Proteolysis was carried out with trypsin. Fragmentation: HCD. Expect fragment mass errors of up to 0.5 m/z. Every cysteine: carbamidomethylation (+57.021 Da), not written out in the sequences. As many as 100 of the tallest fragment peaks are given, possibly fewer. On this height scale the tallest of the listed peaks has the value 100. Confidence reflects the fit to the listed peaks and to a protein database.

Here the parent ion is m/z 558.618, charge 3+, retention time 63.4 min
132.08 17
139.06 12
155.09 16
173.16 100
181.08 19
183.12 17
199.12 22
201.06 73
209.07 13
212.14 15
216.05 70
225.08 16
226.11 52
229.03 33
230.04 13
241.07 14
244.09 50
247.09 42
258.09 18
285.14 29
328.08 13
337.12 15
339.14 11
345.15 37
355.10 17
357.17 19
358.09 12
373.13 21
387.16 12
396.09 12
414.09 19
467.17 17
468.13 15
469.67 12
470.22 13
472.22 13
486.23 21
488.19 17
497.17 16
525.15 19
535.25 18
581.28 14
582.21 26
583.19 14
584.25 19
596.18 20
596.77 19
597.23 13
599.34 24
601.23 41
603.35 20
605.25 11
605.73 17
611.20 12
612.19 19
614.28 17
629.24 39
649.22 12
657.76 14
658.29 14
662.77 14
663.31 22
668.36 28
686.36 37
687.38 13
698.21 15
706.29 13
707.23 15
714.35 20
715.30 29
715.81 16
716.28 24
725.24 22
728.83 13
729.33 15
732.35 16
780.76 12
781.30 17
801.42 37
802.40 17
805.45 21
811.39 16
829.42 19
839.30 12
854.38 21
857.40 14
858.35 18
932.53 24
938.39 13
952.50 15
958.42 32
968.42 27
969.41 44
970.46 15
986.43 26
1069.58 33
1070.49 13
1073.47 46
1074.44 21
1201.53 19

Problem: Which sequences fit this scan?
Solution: LSQEFHSLEDKLDL [99%]

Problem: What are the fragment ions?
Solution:
y1: 132.08
y2: 247.09
y4: 488.19
y5: 603.35
y6: 732.35
y8: 932.53
y9: 1069.58
y9²⁺: 535.25
b2: 201.06
b5: 605.25
b7: 829.42
b11²⁺: 657.76
b2-H2O: 183.12
a2: 173.16
y9 iso1: 1070.49

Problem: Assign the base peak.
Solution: m/z 173.16 is due to a2, that is, the first 2 residues (LS), charge 1+, minus CO.

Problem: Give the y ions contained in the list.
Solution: y1, y2, y4, y5, y6, y8 and y9.

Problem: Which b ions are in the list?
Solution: b2, b5, b7 and b11.